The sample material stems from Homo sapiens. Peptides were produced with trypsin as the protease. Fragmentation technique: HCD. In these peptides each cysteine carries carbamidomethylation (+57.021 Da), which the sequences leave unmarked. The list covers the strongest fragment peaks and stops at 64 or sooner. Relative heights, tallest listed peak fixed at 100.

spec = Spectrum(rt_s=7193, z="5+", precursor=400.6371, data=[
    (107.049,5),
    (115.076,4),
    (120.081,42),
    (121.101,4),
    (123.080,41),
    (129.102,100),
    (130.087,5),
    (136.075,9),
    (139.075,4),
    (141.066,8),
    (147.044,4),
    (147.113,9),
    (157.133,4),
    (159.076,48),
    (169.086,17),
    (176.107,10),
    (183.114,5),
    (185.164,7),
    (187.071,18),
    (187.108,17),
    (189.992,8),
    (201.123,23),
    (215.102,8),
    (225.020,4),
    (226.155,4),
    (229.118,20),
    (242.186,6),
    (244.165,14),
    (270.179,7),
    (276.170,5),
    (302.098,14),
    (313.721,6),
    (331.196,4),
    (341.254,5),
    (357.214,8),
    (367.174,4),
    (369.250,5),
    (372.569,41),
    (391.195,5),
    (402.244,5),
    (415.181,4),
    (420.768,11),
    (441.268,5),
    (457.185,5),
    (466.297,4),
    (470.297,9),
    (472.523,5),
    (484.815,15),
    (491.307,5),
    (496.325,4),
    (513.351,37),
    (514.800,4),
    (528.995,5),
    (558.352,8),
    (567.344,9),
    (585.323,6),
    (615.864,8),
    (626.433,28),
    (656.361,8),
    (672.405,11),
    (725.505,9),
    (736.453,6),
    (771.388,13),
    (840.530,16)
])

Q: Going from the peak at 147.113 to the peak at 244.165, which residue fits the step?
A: Delta = 97.052; match: proline (P) (residue mass 97.053).

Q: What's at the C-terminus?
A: K = lysine.

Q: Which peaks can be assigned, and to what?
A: 147.113: y1 +K, 244.165: y2 +P, 513.351: y4 +LR, 626.433: y5 +L, 313.721: y5(2+), 725.505: y6 +V, 840.530: y7 +D, 420.768: y7(2+), 484.815: y8(2+) +K, 558.352: y9(2+) +F, 372.569: y9(3+), 615.864: y10(2+) +D, 672.405: y11(2+) +L, 736.453: y12(2+) +K, 491.307: y12(3+), 528.995: y13(3+) +L, 567.344: y14(3+) +D, 229.118: b2 +ID, 415.181: b4 +AD, 656.361: b6 +LK, 129.102: y1-H2O, 130.087: y1-NH3, 226.155: y2-H2O, 496.325: y4-NH3, 201.123: a2, 159.076: internal-DA-CO, 187.071: internal-DA, 187.108: internal-DV-CO, 215.102: internal-DV, 242.186: internal-LK, 276.170: internal-FK, 302.098: internal-DAD, 357.214: internal-DLK, 391.195: internal-DFK, 441.268: internal-DVLL, 470.297: internal-DLKL, 120.081: immonium F

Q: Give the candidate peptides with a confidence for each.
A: IDADLKLDFKDVLLRPK
Certainty: 99%

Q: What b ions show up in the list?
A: b2, b4 and b6.

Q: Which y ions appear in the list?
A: y1, y2, y4, y5, y6, y7, y8, y9, y10, y11, y12, y13 and y14.

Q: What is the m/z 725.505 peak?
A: Ion y6 is the peak at m/z 725.505: the last 6 residues (VLLRPK), charge 1+.